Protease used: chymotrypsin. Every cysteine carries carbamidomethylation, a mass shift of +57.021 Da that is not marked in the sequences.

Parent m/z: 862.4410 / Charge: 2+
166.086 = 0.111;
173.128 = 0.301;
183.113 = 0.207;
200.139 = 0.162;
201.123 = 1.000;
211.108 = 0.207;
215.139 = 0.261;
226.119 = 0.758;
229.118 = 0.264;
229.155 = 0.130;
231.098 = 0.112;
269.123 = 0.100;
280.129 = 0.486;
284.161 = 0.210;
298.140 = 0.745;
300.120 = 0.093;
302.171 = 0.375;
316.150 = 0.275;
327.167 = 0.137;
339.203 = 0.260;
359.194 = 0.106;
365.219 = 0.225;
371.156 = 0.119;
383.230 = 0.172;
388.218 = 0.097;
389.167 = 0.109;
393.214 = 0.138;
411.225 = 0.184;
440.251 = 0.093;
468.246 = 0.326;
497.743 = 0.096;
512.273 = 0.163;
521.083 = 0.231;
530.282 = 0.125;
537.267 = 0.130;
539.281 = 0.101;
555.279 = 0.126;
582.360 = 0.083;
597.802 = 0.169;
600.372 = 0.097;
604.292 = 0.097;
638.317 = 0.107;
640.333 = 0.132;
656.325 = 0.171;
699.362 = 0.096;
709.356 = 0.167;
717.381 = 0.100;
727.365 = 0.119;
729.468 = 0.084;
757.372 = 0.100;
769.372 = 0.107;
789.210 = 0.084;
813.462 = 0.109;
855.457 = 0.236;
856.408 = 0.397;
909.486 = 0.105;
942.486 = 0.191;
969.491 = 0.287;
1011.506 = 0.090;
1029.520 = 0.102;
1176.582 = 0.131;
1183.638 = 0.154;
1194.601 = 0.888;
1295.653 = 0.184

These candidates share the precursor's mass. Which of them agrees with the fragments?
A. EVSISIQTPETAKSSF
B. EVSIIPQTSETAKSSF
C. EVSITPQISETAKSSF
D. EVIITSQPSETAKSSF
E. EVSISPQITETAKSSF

It's C: EVSITPQISETAKSSF. Match counts for b and y ions: 8 for A, 9 for B, 13 for C, 7 for D and 8 for E.

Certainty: very strong
Labelled peaks: 201.123 [a(2)]; 1194.601 [y(11)]; 226.119 [internal PQ]; 298.140 [b(3)-H2O]; 856.408 [y(8)]; 302.171 [internal SIT]; 468.246 [y(4)]; 969.491 [y(9)]; 316.150 [b(3)]; 229.118 [b(2)]; 215.139 [internal IT]; 339.203 [internal PQI]; 284.161 [internal SIT-H2O]; 211.108 [b(2)-H2O]; 1295.653 [y(12)]; 411.225 [b(4)-H2O]; 656.325 [internal PQISET]; 597.802 [y(11)²⁺]; 512.273 [b(5)-H2O]; 200.139 [internal AK]; 327.167 [internal TPQ]; 640.333 [y(6)]; 1176.582 [y(11)-H2O]; 555.279 [internal PQISE]; 530.282 [b(5)]; 231.098 [internal ET]; 166.086 [y(1)]; 389.167 [internal SETA]; 769.372 [y(7)]; 539.281 [y(5)]; 388.218 [internal TAKS]; 440.251 [internal ITPQ]